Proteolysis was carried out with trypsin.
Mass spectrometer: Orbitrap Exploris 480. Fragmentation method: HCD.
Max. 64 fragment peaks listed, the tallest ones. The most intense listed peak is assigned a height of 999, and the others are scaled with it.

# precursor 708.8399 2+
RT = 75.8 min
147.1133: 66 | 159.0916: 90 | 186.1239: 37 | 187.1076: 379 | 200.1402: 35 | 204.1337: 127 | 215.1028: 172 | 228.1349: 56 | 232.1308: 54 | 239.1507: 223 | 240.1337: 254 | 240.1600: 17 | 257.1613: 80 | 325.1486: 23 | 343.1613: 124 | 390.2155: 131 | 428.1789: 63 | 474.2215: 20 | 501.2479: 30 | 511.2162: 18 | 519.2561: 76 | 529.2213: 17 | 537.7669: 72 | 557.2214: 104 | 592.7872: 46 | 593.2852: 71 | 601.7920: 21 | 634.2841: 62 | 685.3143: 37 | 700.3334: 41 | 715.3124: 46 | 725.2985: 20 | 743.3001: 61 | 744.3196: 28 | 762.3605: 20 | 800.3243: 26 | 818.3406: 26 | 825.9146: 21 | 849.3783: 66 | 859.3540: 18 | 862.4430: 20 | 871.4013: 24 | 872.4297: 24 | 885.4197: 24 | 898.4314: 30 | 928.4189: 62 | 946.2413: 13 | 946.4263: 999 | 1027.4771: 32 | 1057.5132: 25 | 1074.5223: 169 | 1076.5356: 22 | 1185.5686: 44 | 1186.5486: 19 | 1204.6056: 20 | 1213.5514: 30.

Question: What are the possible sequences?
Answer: DVQKPSQDEWGK
Confidence in the match: 99%
Close rivals: nothing close

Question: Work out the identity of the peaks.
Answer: 946.4263 (y8), 187.1076 (a2), 215.1028 (b2), 1074.5223 (y9), 390.2155 (y3), 204.1337 (y2), 343.1613 (b3), 557.2214 (internal PSQDE), 159.0916 (imm W), 257.1613 (internal QK), 519.2561 (y4), 537.7669 (y9(2+)), 593.2852 (y10-NH3(2+)), 147.1133 (y1), 849.3783 (y7), 428.1789 (internal PSQD), 634.2841 (y5), 928.4189 (y8-H2O), 743.3001 (internal PSQDEW), 228.1349 (internal VQ), 592.7872 (y10-H2O(2+)), 1185.5686 (y10-NH3), 700.3334 (precursor-NH3(2+)), 186.1239 (y2-H2O), 200.1402 (internal VQ-CO), 1027.4771 (b9), 1213.5514 (b10), 501.2479 (y4-H2O), 898.4314 (b8), 325.1486 (b3-H2O), 601.7920 (y10(2+))

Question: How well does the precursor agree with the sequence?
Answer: Calc. m/z 708.8413, error -2.0 ppm.

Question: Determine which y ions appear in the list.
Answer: y1, y2, y3, y4, y5, y7, y8, y9 and y10.

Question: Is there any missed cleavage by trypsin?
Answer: No missed cleavages.

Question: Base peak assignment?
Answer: The m/z 946.4263 peak is y8, meaning the last 8 residues (PSQDEWGK), charge 1+.